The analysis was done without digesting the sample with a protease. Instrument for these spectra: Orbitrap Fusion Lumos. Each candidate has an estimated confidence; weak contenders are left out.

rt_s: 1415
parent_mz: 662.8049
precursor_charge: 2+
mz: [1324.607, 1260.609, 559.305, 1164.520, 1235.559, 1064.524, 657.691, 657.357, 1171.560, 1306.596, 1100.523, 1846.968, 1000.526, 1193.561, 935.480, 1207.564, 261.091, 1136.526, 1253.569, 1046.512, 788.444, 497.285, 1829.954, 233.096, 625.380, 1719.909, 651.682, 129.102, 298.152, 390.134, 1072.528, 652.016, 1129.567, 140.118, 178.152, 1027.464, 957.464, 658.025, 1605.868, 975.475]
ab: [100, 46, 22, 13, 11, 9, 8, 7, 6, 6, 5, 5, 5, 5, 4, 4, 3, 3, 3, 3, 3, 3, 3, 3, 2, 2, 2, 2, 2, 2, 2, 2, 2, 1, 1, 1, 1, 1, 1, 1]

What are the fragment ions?
y3 at 298.152, y5 at 497.285, y6 at 625.380, y7 at 788.444, y8 at 935.480, y9 at 1064.524, y10 at 1193.561, b2 at 261.091, b3 at 390.134, b8 at 1027.464, b9 at 1164.520, b10 at 1235.559, y9-CH4SO at 1000.526, y9-H2O at 1046.512, y10-CH4SO at 1129.567, b9-CH4SO at 1100.523, b10-CH4SO at 1171.560, a2 at 233.096, a9 at 1136.526, a10 at 1207.564, p at 1324.607

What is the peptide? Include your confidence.
MEEM[Oxidation]YKKAHAA
Match confidence: 99%

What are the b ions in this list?
b2, b3, b8, b9 and b10.